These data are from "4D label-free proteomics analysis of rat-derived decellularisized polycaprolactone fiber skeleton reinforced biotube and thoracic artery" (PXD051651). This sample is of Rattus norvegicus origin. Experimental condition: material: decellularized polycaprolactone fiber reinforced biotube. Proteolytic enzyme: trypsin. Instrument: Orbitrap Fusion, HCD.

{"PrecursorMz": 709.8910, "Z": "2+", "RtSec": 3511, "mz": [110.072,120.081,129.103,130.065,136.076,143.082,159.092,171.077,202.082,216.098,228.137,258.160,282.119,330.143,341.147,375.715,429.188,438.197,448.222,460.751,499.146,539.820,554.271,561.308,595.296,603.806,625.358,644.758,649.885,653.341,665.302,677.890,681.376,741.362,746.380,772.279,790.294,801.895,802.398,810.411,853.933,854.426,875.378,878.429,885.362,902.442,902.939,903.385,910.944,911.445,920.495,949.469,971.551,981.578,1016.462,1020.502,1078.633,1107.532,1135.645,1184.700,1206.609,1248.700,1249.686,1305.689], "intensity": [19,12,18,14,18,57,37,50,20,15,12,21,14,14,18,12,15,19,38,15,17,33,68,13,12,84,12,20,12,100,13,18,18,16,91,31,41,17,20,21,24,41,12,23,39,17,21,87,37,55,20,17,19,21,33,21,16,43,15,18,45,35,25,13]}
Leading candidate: GP[Oxidation]P[Oxidation]GPPPLILP[Oxidation]GMK, 0.75 / GP[Oxidation]P[Oxidation]GPPPLILPGM[Oxidation]K, 0.15
Neutral mass: 1417.767 Da
Assigned peaks (top candidate):
  129.103 y1-H2O
  143.082 a2
  171.077 b2
  341.147 b4
  438.197 b5
  448.222 y4
  539.820 y10++
  561.308 y5
  681.376 y13++
  971.551 b10
  981.578 y9
  1078.633 y10
  1135.645 y11
  1248.700 y12